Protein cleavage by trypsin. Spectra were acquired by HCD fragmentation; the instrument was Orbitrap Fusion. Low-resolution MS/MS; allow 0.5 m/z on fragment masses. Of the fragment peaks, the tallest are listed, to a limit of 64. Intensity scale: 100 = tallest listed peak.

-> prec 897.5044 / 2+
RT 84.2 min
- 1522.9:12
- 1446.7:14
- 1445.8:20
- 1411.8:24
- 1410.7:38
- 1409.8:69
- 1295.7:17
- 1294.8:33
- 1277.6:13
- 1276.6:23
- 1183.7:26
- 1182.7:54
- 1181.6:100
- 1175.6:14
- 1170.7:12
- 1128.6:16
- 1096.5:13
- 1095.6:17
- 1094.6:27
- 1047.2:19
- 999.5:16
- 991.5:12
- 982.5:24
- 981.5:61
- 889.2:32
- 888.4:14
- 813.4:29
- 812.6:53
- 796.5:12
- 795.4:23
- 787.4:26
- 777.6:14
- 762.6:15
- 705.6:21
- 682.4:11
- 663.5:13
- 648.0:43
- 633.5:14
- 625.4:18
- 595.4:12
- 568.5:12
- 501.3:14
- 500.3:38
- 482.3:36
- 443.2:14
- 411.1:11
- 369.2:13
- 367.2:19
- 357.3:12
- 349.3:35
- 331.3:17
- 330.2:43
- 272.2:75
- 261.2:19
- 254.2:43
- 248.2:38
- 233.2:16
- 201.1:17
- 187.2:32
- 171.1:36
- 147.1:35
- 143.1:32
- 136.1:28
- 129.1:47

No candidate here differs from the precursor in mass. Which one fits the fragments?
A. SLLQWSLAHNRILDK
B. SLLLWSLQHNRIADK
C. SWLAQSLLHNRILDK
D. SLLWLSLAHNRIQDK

Answer D: SLLWLSLAHNRIQDK.

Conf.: confident, 99%
Fragment assignments: 129.1 -> y1-H2O, 147.1 -> y1, 201.1 -> b2, 482.3 -> b4-H2O, 500.3 -> b4, 501.3 -> b4 isotope, 568.5 -> b10++, 595.4 -> b5-H2O, 648.0 -> y11++, 682.4 -> b6-H2O, 795.4 -> b7-H2O, 796.5 -> b7-H2O isotope, 888.4 -> p-H2O++, 981.5 -> y8, 982.5 -> y8 isotope, 1094.6 -> y9, 1095.6 -> y9 isotope, 1181.6 -> y10, 1182.7 -> y10 isotope, 1294.8 -> y11, 1295.7 -> y11 isotope